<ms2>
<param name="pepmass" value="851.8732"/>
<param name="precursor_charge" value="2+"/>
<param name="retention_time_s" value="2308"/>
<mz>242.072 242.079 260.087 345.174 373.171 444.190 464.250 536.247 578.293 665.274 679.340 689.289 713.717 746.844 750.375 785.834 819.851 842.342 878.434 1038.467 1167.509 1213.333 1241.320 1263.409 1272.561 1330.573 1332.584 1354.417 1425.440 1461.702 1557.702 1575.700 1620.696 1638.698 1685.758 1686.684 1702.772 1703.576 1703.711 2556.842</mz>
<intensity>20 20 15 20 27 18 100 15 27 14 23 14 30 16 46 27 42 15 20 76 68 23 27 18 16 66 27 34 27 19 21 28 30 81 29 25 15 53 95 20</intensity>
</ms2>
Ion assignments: y(4)+ (464.250), y(5)+ (578.293), y(6)+ (679.340), y(7)+ (750.375), y(8)+ (878.434), y(9)+ (1038.467), y(10)+ (1167.509), y(11)+ (1330.573), b(3)+ (260.087), b(4)+ (373.171), b(6)+ (665.274), b(3)-H2O+ (242.079), a(4)+ (345.174)
Rank 1: DSGLYEC[Carbamidomethyl]QATNPYGK
Estimated probability: 0.99
Alternatives: nothing close
Elemental formula: C72H107N19O27S; Intensity explained: 40%; Cleavages seen: 9 of 14; Order not fixed by the main ion series: D1-G3, P12-K15

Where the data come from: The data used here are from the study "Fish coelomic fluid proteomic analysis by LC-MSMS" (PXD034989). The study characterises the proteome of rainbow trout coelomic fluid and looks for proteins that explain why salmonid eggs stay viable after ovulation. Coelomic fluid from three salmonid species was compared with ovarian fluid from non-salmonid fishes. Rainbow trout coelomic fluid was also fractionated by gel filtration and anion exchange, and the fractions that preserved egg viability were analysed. The digest was prepared with trypsin. Data acquired on timsTOF Pro.